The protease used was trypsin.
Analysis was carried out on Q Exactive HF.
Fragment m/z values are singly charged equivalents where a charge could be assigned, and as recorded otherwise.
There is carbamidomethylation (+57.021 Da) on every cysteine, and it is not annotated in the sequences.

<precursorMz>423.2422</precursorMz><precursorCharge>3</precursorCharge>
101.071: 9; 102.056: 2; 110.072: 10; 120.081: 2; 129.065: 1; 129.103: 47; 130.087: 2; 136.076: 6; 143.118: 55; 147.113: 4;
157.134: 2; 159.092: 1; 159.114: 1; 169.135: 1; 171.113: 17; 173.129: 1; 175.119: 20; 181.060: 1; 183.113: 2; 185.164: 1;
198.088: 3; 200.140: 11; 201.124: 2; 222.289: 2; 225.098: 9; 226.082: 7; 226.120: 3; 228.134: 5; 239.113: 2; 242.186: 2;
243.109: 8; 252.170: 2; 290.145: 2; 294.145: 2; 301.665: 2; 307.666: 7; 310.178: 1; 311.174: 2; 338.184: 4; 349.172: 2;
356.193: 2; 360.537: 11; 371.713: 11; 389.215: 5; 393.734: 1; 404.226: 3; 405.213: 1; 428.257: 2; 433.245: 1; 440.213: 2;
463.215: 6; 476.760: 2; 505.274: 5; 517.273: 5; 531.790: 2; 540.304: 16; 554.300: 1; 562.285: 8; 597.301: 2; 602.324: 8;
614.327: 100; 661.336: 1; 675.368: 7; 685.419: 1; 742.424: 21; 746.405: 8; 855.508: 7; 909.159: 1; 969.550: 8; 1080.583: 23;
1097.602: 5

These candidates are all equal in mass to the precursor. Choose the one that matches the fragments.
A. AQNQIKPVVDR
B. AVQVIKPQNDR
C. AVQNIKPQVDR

C

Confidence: 0.99
Ion assignments:
175.119,y1 +R
290.145,y2 +D
389.215,y3 +V
517.273,y4 +Q
614.327,y5 +P
307.666,y5++
742.424,y6 +K
371.713,y6++
855.508,y7 +I
428.257,y7++
969.550,y8 +N
1097.602,y9 +Q
171.113,b2 +AV
597.301,y5-NH3
476.760,y8-NH3++
1080.583,y9-NH3
540.304,y9-H2O++
143.118,a2
200.140,internal-VQ-CO
226.120,internal-PQ
228.134,internal-VQ
242.186,internal-IK
243.109,internal-QN
356.193,internal-QNI
440.213,internal-PQVD
101.071,immonium Q